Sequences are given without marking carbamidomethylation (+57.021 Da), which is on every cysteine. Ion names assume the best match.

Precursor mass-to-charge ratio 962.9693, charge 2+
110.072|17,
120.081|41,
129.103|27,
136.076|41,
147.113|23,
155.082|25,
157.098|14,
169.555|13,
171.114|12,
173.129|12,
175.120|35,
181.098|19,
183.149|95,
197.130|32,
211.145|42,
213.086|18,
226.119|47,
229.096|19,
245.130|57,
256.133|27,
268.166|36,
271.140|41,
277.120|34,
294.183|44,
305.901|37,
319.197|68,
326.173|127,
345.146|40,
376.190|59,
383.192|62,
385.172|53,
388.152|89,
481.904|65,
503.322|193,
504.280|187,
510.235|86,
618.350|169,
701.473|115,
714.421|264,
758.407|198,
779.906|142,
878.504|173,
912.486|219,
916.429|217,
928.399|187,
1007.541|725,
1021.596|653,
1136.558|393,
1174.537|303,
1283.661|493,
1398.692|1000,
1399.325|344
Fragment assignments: 147.113 (y1), 319.197 (y3), 503.322 (y5), 618.350 (y6), 878.504 (y8), 1007.541 (y9), 504.280 (y9++), 1283.661 (y11), 1398.692 (y12), 129.103 (y1-H2O), 155.082 (internal GP), 183.149 (internal PI-CO), 211.145 (internal PI), 268.166 (internal GPI), 277.120 (internal FE), 326.173 (internal PID), 376.190 (internal IDF), 383.192 (internal GPID), 120.081 (imm(F))
Likeliest peptide: DSGGPIDFEEFLDAITAK
Probability correct: 0.90
Calculated monoisotopic mass: 1923.9102 Da; Precursor error: +7.2 ppm; Matched intensity: 48%; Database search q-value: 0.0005; Protein: Caltractin, putative (BN1205_001680, A0A125YZN4); Protein's organism: Toxoplasma gondii; Neutral mass: 1923.924 Da

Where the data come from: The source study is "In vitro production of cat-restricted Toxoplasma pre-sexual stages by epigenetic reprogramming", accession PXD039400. The study's record names Homo sapiens and Toxoplasma gondii RH. Conditions of this sample: strain: RH AP2XII-1 mAID / AP2XI-2 mAID; material: infected human foreskin fibroblast cells; genotype: AP2XII-1 and AP2XI-2 conditional double knockdown (auxin-inducible degron); treatment: indole-3-acetic acid (AP2 depletion); time: 48 h; medium: DMEM with 10% fetal bovine serum. Enzyme: trypsin. MS/MS acquired on Q Exactive HF.